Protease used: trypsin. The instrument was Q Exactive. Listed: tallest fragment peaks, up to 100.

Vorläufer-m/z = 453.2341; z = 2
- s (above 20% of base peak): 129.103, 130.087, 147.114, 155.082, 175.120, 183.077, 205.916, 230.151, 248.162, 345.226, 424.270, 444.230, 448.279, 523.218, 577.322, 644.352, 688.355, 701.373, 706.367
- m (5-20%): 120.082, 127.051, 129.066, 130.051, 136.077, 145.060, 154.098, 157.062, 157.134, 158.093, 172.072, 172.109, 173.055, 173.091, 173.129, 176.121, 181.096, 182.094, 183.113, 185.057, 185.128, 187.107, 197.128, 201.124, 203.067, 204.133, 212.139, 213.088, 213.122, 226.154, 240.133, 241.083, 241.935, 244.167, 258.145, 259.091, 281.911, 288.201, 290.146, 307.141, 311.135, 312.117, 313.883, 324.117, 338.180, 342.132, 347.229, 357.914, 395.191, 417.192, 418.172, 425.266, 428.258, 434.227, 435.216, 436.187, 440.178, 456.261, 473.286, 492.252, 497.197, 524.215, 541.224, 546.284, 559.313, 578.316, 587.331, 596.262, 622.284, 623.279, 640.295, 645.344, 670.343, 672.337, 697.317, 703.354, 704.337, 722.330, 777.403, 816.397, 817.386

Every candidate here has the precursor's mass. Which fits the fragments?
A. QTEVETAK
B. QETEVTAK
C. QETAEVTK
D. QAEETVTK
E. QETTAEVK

D fits best. For the b and y ions, the match counts are 2 for A, 2 for B, 4 for C, 7 for D and 2 for E.

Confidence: 99%
Assigned peaks:
m/z 129.103: y1-18
m/z 130.087: y1-17
m/z 147.114: y1
m/z 172.109: a2
m/z 182.094: b2-18
m/z 183.077: b2-17
m/z 230.151: y2-18
m/z 248.162: y2
m/z 311.135: b3-18
m/z 312.117: b3-17
m/z 347.229: y3
m/z 440.178: b4-18
m/z 444.230: prec-18^2+
m/z 448.279: y4
m/z 541.224: b5-18
m/z 559.313: y5-18
m/z 577.322: y5
m/z 640.295: b6-18
m/z 688.355: y6-18
m/z 706.367: y6
m/z 777.403: y7